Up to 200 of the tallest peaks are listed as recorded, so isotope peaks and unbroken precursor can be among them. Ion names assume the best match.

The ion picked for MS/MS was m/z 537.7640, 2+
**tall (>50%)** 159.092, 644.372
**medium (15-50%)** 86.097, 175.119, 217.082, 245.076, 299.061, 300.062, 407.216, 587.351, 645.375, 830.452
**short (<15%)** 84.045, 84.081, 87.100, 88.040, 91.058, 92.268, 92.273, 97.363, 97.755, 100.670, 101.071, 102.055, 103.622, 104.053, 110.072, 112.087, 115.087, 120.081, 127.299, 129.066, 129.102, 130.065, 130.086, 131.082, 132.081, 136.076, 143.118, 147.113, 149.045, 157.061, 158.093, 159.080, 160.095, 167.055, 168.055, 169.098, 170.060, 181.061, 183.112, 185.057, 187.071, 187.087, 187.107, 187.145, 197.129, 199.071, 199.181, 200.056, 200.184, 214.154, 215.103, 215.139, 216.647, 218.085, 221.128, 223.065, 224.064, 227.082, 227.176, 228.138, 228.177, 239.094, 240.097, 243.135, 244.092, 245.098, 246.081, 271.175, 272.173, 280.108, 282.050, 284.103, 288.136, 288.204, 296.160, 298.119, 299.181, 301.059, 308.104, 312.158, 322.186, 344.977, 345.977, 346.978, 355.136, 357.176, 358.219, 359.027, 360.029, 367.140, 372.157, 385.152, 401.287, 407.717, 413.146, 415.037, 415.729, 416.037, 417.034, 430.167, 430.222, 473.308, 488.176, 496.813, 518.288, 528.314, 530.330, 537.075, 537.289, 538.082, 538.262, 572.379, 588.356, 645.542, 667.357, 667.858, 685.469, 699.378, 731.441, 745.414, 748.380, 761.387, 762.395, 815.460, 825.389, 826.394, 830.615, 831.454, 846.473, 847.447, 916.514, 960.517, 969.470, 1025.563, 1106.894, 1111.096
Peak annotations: 175.119 is y1 +R; 288.204 is y2 +I; 401.287 is y3 +L; 530.330 is y4 +E; 587.351 is y5 +G; 644.372 is y6 +G; 830.452 is y7 +W; 415.729 is y7²⁺; 245.076 is b2 +DE; 488.176 is b4 +WG; 158.093 is y1-NH3; 271.175 is y2-NH3; 407.216 is y7-NH3²⁺; 413.146 is b3-H2O; 88.040 is a1; 217.082 is a2; 187.071 is GE internal; 199.181 is LI-CO internal; 215.139 is EL-CO internal; 227.176 is LI internal; 243.135 is EL internal; 244.092 is GGE internal; 357.176 is GGEL internal; 84.045 is E-H2O immonium; 86.097 is L/I immonium; 102.055 is E immonium; 112.087 is R-NH3 immonium; 159.092 is W immonium; 87.100 is L/I immonium isotope; 160.095 is W immonium isotope; 200.184 is LI-CO internal isotope; 218.085 is a2 isotope; 246.081 is b2 isotope; 407.717 is y7-NH3²⁺ isotope; 588.356 is y5 isotope; 645.375 is y6 isotope; 831.454 is y7 isotope
Suggested sequence: DEWGGELIR - 99%
Molecular formula: C47H71N13O16
Theoretical neutral mass: 1073.5142 Da
Intensity explained: 65%
Bond coverage: 7 of 8
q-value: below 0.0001
Species: Paracoccus denitrificans
Measured neutral mass: 1073.513 Da
Residues the ladder does not order: D1-E2

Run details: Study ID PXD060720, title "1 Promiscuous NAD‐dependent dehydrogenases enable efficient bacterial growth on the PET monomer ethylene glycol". The origin of the sample is Paracoccus denitrificans SD1. Cleaved with trypsin. Which instrument and fragmentation? Orbitrap Exploris 480 and HCD.